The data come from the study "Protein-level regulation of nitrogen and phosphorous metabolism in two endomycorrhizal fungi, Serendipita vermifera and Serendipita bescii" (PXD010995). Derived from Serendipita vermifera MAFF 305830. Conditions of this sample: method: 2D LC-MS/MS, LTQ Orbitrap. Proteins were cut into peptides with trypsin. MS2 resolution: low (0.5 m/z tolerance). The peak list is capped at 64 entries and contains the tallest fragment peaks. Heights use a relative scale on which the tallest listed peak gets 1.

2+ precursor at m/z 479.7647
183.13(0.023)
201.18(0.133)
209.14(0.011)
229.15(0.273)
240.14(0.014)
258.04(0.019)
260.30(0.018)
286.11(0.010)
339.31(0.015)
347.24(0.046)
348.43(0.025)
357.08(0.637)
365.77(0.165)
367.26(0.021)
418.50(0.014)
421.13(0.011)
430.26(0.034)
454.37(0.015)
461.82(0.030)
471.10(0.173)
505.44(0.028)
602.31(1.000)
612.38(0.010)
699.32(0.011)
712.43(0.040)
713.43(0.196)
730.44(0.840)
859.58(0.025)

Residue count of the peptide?
Residue count: 10.

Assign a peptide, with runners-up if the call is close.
{"ASTSAPSPIK": "very likely"}

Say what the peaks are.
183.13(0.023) [?]
201.18(0.133) [?]
209.14(0.011) [?]
229.15(0.273) [?]
240.14(0.014) [?]
258.04(0.019) [?]
260.30(0.018) [?]
286.11(0.010) [?]
339.31(0.015) [?]
347.24(0.046) [b4]
348.43(0.025) [?]
357.08(0.637) [y3]
365.77(0.165) [?]
367.26(0.021) [?]
418.50(0.014) [?]
421.13(0.011) [?]
430.26(0.034) [?]
454.37(0.015) [?]
461.82(0.030) [?]
471.10(0.173) [parent-H2O^2+]
505.44(0.028) [?]
602.31(1.000) [b7]
612.38(0.010) [?]
699.32(0.011) [?]
712.43(0.040) [?]
713.43(0.196) [?]
730.44(0.840) [?]
859.58(0.025) [?]